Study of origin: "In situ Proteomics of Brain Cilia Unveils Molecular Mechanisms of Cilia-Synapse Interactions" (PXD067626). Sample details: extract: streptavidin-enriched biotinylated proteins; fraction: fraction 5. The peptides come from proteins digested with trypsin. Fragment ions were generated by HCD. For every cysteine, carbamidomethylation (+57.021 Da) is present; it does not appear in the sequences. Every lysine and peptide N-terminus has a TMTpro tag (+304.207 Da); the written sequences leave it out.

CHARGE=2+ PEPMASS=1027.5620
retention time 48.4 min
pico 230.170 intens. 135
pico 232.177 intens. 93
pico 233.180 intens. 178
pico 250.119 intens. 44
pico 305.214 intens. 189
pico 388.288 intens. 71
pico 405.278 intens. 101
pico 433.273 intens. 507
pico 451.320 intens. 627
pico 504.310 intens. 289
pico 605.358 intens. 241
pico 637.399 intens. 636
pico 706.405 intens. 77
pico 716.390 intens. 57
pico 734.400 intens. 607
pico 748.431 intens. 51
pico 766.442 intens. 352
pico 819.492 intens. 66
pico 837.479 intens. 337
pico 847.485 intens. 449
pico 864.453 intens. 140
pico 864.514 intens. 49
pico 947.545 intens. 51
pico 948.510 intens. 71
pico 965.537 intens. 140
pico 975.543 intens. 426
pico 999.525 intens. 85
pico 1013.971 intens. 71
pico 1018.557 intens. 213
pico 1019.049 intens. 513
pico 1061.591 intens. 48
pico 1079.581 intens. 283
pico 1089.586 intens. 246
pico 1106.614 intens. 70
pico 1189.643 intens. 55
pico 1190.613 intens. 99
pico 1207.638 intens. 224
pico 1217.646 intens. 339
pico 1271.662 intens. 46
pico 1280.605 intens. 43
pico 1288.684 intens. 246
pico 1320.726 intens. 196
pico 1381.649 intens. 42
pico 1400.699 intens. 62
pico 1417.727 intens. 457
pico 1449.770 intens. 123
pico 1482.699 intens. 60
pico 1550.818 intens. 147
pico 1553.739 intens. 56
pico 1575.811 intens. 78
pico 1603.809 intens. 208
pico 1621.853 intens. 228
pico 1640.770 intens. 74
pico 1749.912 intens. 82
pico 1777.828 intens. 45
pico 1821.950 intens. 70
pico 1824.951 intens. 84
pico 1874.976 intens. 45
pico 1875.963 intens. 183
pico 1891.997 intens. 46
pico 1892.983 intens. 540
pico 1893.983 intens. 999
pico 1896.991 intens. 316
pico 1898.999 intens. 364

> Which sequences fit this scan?
QATELQNQAEWK
Confidence in the match: 99%

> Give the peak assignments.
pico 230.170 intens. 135 n/a
pico 232.177 intens. 93 n/a
pico 233.180 intens. 178 n/a
pico 250.119 intens. 44 n/a
pico 305.214 intens. 189 whole tag
pico 388.288 intens. 71 n/a
pico 405.278 intens. 101 a_1
pico 433.273 intens. 507 b_1
pico 451.320 intens. 627 y_1
pico 504.310 intens. 289 b_2
pico 605.358 intens. 241 b_3
pico 637.399 intens. 636 y_2
pico 706.405 intens. 77 a_4
pico 716.390 intens. 57 b_4-H2O
pico 734.400 intens. 607 b_4
pico 748.431 intens. 51 y_3-H2O
pico 766.442 intens. 352 y_3
pico 819.492 intens. 66 a_5
pico 837.479 intens. 337 y_4
pico 847.485 intens. 449 b_5
pico 864.453 intens. 140 n/a
pico 864.514 intens. 49 n/a
pico 947.545 intens. 51 a_6
pico 948.510 intens. 71 y_5-NH3
pico 965.537 intens. 140 y_5
pico 975.543 intens. 426 b_6
pico 999.525 intens. 85 n/a
pico 1013.971 intens. 71 n/a
pico 1018.557 intens. 213 precursor-H2O 2+
pico 1019.049 intens. 513 precursor-NH3 2+
pico 1061.591 intens. 48 a_7
pico 1079.581 intens. 283 y_6
pico 1089.586 intens. 246 b_7
pico 1106.614 intens. 70 n/a
pico 1189.643 intens. 55 a_8
pico 1190.613 intens. 99 y_7-NH3
pico 1207.638 intens. 224 y_7
pico 1217.646 intens. 339 b_8
pico 1271.662 intens. 46 b_9-NH3
pico 1280.605 intens. 43 n/a
pico 1288.684 intens. 246 b_9
pico 1320.726 intens. 196 y_8
pico 1381.649 intens. 42 n/a
pico 1400.699 intens. 62 b_10-NH3
pico 1417.727 intens. 457 b_10
pico 1449.770 intens. 123 y_9
pico 1482.699 intens. 60 n/a
pico 1550.818 intens. 147 y_10
pico 1553.739 intens. 56 n/a
pico 1575.811 intens. 78 a_11
pico 1603.809 intens. 208 b_11
pico 1621.853 intens. 228 y_11
pico 1640.770 intens. 74 n/a
pico 1749.912 intens. 82 n/a
pico 1777.828 intens. 45 n/a
pico 1821.950 intens. 70 n/a
pico 1824.951 intens. 84 n/a
pico 1874.976 intens. 45 n/a
pico 1875.963 intens. 183 n/a
pico 1891.997 intens. 46 n/a
pico 1892.983 intens. 540 n/a
pico 1893.983 intens. 999 n/a
pico 1896.991 intens. 316 n/a
pico 1898.999 intens. 364 n/a

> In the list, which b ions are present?
b1, b2, b3, b4, b5, b6, b7, b8, b9, b10 and b11.

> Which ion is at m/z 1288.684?
Peak m/z 1288.684 -> b_9: the first 9 residues (QATELQNQA), charge 1+.

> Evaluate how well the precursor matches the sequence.
Referenced to the computed m/z of 1027.5618, the error is +0.2 ppm.

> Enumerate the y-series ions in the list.
y1, y2, y3, y4, y5, y6, y7, y8, y9, y10 and y11.